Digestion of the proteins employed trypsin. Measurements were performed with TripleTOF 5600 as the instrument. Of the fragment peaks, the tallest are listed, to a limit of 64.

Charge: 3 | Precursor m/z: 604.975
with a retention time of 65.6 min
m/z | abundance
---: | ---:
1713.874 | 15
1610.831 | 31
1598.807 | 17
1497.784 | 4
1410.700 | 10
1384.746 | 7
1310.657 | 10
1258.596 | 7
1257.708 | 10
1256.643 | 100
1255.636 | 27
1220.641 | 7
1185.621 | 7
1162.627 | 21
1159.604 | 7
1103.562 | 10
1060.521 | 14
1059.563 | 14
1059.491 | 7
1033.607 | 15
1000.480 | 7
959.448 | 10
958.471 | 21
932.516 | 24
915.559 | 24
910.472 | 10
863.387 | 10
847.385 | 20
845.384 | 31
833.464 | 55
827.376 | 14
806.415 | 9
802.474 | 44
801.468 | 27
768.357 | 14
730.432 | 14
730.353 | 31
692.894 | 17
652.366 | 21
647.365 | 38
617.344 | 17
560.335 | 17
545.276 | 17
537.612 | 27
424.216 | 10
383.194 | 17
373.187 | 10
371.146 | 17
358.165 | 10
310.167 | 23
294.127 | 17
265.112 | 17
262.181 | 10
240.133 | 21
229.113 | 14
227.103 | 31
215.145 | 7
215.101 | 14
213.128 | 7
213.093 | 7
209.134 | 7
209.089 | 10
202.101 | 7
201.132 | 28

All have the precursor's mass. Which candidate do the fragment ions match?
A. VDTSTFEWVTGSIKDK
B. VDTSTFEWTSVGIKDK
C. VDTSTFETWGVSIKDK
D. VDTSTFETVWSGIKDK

D fits best. Matched b and y fragment ions: 6 for A, 6 for B, 6 for C and 9 for D.

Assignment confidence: 99%
Annotation:
215.101 → b2
560.335 → y5
647.365 → y6
833.464 → y7
863.387 → b8-H2O
932.516 → y8
1162.627 → y10
1410.700 → y12
1497.784 → y13
1598.807 → y14